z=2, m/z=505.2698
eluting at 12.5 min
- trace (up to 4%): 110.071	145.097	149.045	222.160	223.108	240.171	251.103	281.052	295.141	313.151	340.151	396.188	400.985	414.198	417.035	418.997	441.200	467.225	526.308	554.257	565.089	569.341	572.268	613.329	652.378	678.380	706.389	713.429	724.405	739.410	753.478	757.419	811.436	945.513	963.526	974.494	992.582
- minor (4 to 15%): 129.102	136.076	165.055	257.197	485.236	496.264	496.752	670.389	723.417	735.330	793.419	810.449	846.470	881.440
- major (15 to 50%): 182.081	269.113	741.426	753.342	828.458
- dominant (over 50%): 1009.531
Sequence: KKPSQTASY 99%
Chemical formula: C44H72N12O15 | Monoisotopic mass: 1008.5240 Da | Precursor mass error: +1.0 ppm | Backbone bonds with an ion: 6 of 8 | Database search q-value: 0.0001 | Species: Homo sapiens | Measured neutral mass: 1008.525 Da | Order not shown by the fragments: P3-Q5
Assigned peaks:
immonium Y 136.076
y1 182.081
b2-NH3 240.171
y2-H2O 251.103
b2 257.197
y2 269.113
internal PSQ-H2O 295.141
internal PSQ 313.151
y3 340.151
internal PSQT 414.198
y4 441.200
internal PSQTA 485.236
prec-H2O++ 496.264
prec-NH3++ 496.752
b5 569.341
internal PSQTAS 572.268
b6-H2O 652.378
b6 670.389
a7 713.429
b7-H2O 723.417
b7-NH3 724.405
y7-H2O 735.330
b7 741.426
y7 753.342
b8-H2O 810.449
b8-NH3 811.436
b8 828.458
y8 881.440
prec 1009.531

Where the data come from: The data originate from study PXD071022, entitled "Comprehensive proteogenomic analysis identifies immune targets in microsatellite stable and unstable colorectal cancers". Material from Homo sapiens was analysed. Recorded for this sample: material: primary tumor tissue (colon); clinical group: colorectal adenocarcinoma; extract: HLA class I peptides (W6/32 immunoprecipitation). Prep note: protease digestion skipped. Acquisition instrument: Orbitrap Ascend.